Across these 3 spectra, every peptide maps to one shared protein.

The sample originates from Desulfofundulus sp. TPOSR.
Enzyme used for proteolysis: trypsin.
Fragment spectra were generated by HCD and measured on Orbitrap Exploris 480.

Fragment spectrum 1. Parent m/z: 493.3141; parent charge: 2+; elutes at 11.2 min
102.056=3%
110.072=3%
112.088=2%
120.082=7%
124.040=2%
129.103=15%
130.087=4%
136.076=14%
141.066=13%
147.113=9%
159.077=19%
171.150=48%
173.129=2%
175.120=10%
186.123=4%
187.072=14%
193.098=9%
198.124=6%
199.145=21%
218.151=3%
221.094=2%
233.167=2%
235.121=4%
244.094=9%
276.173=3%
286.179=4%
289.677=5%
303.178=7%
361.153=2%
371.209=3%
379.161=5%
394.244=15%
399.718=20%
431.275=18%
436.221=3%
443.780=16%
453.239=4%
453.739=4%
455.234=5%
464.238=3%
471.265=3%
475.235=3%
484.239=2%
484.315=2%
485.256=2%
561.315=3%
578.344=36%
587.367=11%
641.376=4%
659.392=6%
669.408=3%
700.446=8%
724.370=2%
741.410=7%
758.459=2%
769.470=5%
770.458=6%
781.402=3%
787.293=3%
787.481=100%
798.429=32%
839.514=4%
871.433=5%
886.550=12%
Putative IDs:
#1 VVSINRVAK (99%)
Peak labels:
102.056=3% [n/a]
110.072=3% [n/a]
112.088=2% [immonium R-NH3]
120.082=7% [n/a]
124.040=2% [n/a]
129.103=15% [y1-H2O]
130.087=4% [y1-NH3]
136.076=14% [n/a]
141.066=13% [n/a]
147.113=9% [y1]
159.077=19% [n/a]
171.150=48% [a2]
173.129=2% [n/a]
175.120=10% [n/a]
186.123=4% [n/a]
187.072=14% [n/a]
193.098=9% [n/a]
198.124=6% [n/a]
199.145=21% [b2]
218.151=3% [y2]
221.094=2% [n/a]
233.167=2% [n/a]
235.121=4% [n/a]
244.094=9% [n/a]
276.173=3% [n/a]
286.179=4% [b3]
289.677=5% [n/a]
303.178=7% [n/a]
361.153=2% [n/a]
371.209=3% [n/a]
379.161=5% [n/a]
394.244=15% [y7 2+]
399.718=20% [n/a]
431.275=18% [n/a]
436.221=3% [n/a]
443.780=16% [y8 2+]
453.239=4% [n/a]
453.739=4% [n/a]
455.234=5% [n/a]
464.238=3% [n/a]
471.265=3% [n/a]
475.235=3% [n/a]
484.239=2% [n/a]
484.315=2% [n/a]
485.256=2% [n/a]
561.315=3% [n/a]
578.344=36% [n/a]
587.367=11% [y5]
641.376=4% [n/a]
659.392=6% [n/a]
669.408=3% [b6]
700.446=8% [y6]
724.370=2% [n/a]
741.410=7% [n/a]
758.459=2% [n/a]
769.470=5% [y7-H2O]
770.458=6% [y7-NH3]
781.402=3% [n/a]
787.293=3% [n/a]
787.481=100% [y7]
798.429=32% [n/a]
839.514=4% [b8]
871.433=5% [n/a]
886.550=12% [y8]

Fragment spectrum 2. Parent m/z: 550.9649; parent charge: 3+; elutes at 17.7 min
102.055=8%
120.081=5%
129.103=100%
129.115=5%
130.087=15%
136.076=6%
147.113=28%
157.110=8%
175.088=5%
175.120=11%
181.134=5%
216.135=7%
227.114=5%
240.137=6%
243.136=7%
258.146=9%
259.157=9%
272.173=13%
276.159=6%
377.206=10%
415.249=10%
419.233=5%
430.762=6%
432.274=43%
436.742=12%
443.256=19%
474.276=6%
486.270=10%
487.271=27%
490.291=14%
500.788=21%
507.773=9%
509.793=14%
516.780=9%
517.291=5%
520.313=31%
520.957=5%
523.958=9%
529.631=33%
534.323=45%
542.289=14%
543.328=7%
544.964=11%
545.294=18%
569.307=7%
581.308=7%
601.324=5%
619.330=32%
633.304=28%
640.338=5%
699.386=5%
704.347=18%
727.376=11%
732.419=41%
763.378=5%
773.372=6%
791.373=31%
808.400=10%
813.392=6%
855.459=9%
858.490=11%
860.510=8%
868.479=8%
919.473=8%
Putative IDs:
#1 M[Oxidation]TRIDASKLELTEK (99%)
Peak labels:
102.055=8% [immonium E]
120.081=5% [n/a]
129.103=100% [y1-H2O]
129.115=5% [immonium R]
130.087=15% [y1-NH3]
136.076=6% [n/a]
147.113=28% [y1]
157.110=8% [n/a]
175.088=5% [n/a]
175.120=11% [n/a]
181.134=5% [n/a]
216.135=7% [n/a]
227.114=5% [n/a]
240.137=6% [n/a]
243.136=7% [n/a]
258.146=9% [y2-H2O]
259.157=9% [n/a]
272.173=13% [n/a]
276.159=6% [y2]
377.206=10% [y3]
415.249=10% [n/a]
419.233=5% [n/a]
430.762=6% [y7 2+]
432.274=43% [n/a]
436.742=12% [n/a]
443.256=19% [n/a]
474.276=6% [y8 2+]
486.270=10% [int TRID]
487.271=27% [n/a]
490.291=14% [y4]
500.788=21% [y9-H2O 2+]
507.773=9% [b9-H2O 2+]
509.793=14% [y9 2+]
516.780=9% [b9 2+]
517.291=5% [n/a]
520.313=31% [n/a]
520.957=5% [n/a]
523.958=9% [n/a]
529.631=33% [prec-CH4SO 3+]
534.323=45% [n/a]
542.289=14% [n/a]
543.328=7% [n/a]
544.964=11% [prec-H2O 3+]
545.294=18% [prec-NH3 3+]
569.307=7% [b5-CH4SO]
581.308=7% [b10 2+]
601.324=5% [y5-H2O]
619.330=32% [y5]
633.304=28% [b5]
640.338=5% [n/a]
699.386=5% [n/a]
704.347=18% [b6]
727.376=11% [b7-CH4SO]
732.419=41% [y6]
763.378=5% [a7]
773.372=6% [b7-H2O]
791.373=31% [b7]
808.400=10% [n/a]
813.392=6% [n/a]
855.459=9% [n/a]
858.490=11% [n/a]
860.510=8% [y7]
868.479=8% [n/a]
919.473=8% [b8]

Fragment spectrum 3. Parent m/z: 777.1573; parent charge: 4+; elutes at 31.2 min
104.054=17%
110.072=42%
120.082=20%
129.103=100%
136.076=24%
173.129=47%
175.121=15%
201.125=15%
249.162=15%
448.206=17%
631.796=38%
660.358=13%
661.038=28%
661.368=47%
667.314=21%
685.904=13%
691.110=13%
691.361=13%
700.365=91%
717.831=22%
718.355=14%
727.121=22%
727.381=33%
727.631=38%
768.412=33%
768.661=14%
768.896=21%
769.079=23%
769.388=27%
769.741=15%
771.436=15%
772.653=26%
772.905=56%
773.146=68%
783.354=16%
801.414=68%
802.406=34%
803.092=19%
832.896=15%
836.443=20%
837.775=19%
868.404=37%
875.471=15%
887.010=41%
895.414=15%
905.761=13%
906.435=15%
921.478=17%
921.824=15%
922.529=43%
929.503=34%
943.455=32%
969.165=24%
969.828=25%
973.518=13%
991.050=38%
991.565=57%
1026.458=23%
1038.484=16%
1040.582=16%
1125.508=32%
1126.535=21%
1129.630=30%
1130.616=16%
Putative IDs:
#1 SLGSHNANNMVHATMVALKSLKTPEEVAR (99%)
Peak labels:
104.054=17% [immonium M]
110.072=42% [immonium H]
120.082=20% [n/a]
129.103=100% [n/a]
136.076=24% [n/a]
173.129=47% [a2]
175.121=15% [y1]
201.125=15% [b2]
249.162=15% [n/a]
448.206=17% [b9 2+]
631.796=38% [b12 2+]
660.358=13% [n/a]
661.038=28% [y18 3+]
661.368=47% [y18 3+ isotope]
667.314=21% [b7]
685.904=13% [y12 2+]
691.110=13% [n/a]
691.361=13% [n/a]
700.365=91% [y6]
717.831=22% [b14 2+]
718.355=14% [n/a]
727.121=22% [n/a]
727.381=33% [n/a]
727.631=38% [n/a]
768.412=33% [n/a]
768.661=14% [n/a]
768.896=21% [n/a]
769.079=23% [b22 3+]
769.388=27% [n/a]
769.741=15% [n/a]
771.436=15% [n/a]
772.653=26% [prec-H2O 4+]
772.905=56% [prec-NH3 4+]
773.146=68% [n/a]
783.354=16% [b15 2+]
801.414=68% [y7]
802.406=34% [n/a]
803.092=19% [n/a]
832.896=15% [b16 2+]
836.443=20% [n/a]
837.775=19% [n/a]
868.404=37% [b17 2+]
875.471=15% [y24 3+]
887.010=41% [y16 2+]
895.414=15% [b9]
905.761=13% [n/a]
906.435=15% [n/a]
921.478=17% [n/a]
921.824=15% [n/a]
922.529=43% [y17 2+]
929.503=34% [y8]
943.455=32% [n/a]
969.165=24% [y27 3+]
969.828=25% [n/a]
973.518=13% [n/a]
991.050=38% [y18 2+]
991.565=57% [n/a]
1026.458=23% [b10]
1038.484=16% [n/a]
1040.582=16% [y19 2+]
1125.508=32% [b11]
1126.535=21% [n/a]
1129.630=30% [y10]
1130.616=16% [n/a]

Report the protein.
Small ribosomal subunit protein uS5 (rpsE, A0A1M6G9G6, Desulfofundulus thermosubterraneus).

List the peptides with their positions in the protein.
MTRIDASKLELTEK (1-14), VVSINRVAK (15-23), SLGSHNANNMVHATMVALKSLKTPEEVAR (127-155).

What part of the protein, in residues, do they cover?
52 of 166 residues; coverage 31%.